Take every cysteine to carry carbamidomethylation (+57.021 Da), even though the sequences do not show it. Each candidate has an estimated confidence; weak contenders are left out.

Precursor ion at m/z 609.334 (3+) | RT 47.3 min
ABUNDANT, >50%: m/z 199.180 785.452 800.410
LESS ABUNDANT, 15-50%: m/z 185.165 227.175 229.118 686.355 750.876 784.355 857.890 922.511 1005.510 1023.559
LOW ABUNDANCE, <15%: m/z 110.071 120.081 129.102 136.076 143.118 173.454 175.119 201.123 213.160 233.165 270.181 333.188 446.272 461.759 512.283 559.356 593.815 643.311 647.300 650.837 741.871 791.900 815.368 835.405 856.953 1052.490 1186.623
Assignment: IIVEANYTHPEIIASR (prob. 0.99)
Theoretical neutral mass: 1824.9734 Da
Matched intensity: 79%
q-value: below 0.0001
From protein: Phenylalanine--tRNA ligase beta subunit (pheT, A0AA86DXI8)
Position in protein: 323-338
Taxon: Sulfurospirillum multivorans
Precursor neutral mass: 1824.980 Da
Matched peaks: 110.071 imm H | 136.076 imm Y | 175.119 y1+ | 185.165 int(IV-CO) | 199.180 a2+ | 201.123 int(VE-CO) | 213.160 int(IV) | 227.175 b2+ | 229.118 int(VE) | 333.188 y3+ | 446.272 y4+ | 461.759 y8++ | 512.283 y9++ | 559.356 y5+ | 593.815 y10++ | 650.837 y11++ | 686.355 y12++ | 741.871 y13-H2O++ | 750.876 y13++ | 785.452 y7+ | 791.900 y14-NH3++ | 800.410 y14++ | 856.953 y15++ | 922.511 y8+ | 1023.559 y9+ | 1186.623 y10+

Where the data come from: Species listed for the study: Sulfurospirillum multivorans and Sulfurospirillum cavolei NBRC 109482. The sample: material: cells; extract: crude extract, short SDS gel cleanup. The protease here was trypsin. Tandem mass spectra were obtained on Orbitrap Fusion by means of HCD fragmentation.